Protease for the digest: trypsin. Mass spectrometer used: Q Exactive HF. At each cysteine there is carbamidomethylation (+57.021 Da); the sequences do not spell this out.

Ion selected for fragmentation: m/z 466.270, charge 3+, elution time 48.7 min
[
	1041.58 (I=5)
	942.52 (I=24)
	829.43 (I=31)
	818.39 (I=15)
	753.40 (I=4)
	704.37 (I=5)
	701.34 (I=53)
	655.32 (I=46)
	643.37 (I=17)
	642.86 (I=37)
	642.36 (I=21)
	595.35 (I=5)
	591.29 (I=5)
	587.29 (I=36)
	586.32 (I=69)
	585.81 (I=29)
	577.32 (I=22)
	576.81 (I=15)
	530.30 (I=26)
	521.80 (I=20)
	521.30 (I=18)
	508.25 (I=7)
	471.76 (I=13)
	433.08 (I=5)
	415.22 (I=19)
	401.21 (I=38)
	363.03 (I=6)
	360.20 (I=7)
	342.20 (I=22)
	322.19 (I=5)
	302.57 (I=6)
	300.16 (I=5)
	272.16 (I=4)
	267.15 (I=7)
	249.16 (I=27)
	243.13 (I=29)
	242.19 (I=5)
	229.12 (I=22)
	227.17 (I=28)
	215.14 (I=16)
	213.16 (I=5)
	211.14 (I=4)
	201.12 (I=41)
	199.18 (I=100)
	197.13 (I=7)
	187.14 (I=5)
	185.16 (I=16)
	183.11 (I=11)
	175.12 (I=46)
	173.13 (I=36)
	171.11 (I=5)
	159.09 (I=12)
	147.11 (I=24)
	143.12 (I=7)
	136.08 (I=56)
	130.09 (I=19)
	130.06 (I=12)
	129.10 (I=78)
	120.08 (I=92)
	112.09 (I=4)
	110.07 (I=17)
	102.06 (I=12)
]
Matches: {"ILEVLKNWPQ(deam)R": "98%"}
Mods: deamidation on Q10; Chemical formula: C65H105N17O17; Matched intensity: 41%; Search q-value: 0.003; Measured neutral mass: 1395.788 Da
Peaks accounted for:
- y1+, 175.12
- y3+, 401.21
- y4+, 587.29
- y5+, 701.34
- y6+, 829.43
- y6++, 415.22
- y7+, 942.52
- y7++, 471.76
- y8+, 1041.58
- y8++, 521.30
- y9++, 585.81
- y10++, 642.36
- b2+, 227.17
- y9-H2O++, 576.81
- a2+, 199.18
- int LEV, 342.20
- immonium E, 102.06
- immonium R-NH3, 112.09
- immonium W, 159.09
- y8++ iso1, 521.80
- y9-H2O++ iso1, 577.32